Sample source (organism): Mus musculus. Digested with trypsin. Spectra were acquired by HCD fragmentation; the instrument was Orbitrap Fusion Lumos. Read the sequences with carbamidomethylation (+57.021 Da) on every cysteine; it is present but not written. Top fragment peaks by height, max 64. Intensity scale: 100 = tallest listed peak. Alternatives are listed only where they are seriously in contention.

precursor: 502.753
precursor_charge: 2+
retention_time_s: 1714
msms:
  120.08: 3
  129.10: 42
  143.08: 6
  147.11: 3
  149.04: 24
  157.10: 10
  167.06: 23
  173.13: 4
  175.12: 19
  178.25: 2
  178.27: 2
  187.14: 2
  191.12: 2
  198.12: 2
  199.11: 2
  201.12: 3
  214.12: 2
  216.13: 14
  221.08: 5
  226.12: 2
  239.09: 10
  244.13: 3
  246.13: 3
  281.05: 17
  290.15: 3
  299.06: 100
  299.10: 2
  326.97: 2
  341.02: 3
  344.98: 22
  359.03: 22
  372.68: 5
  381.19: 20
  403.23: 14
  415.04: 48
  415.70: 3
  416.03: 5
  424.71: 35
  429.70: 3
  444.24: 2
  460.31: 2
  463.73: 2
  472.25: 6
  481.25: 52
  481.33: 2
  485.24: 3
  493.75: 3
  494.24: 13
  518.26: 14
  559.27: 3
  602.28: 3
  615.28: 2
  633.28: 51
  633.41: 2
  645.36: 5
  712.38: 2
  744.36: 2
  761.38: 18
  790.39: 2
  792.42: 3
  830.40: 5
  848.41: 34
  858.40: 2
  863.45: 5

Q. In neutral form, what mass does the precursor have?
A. 1003.491 Da [(m/z − 1.00728) × 2].

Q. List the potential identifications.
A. [Carbamyl]-LSKDDIDR
Chance of being right: 85%
Other candidates: none found

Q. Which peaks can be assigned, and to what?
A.
- y1, 175.12
- y2, 290.15
- y3, 403.23
- y4, 518.26
- y5, 633.28
- y6, 761.38
- y6++, 381.19
- y7, 848.41
- y7++, 424.71
- b1, 157.10
- b2, 244.13
- b5, 602.28
- b7, 830.40
- b7++, 415.70
- y5-H2O, 615.28
- y6-NH3++, 372.68
- b2-H2O, 226.12
- a1, 129.10
- a2, 216.13
- precursor-H2O++, 493.75
- precursor-NH3++, 494.24

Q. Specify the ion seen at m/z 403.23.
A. m/z 403.23: y3, the last 3 residues (IDR), charge 1+.

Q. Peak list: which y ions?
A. y1, y2, y3, y4, y5, y6 and y7.

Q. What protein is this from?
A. Heat shock-related 70 kDa protein 2 (Hspa2, P17156), residues 513 to 520; number of other genes with the same peptide: 1.

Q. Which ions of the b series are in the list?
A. b1, b2, b5 and b7.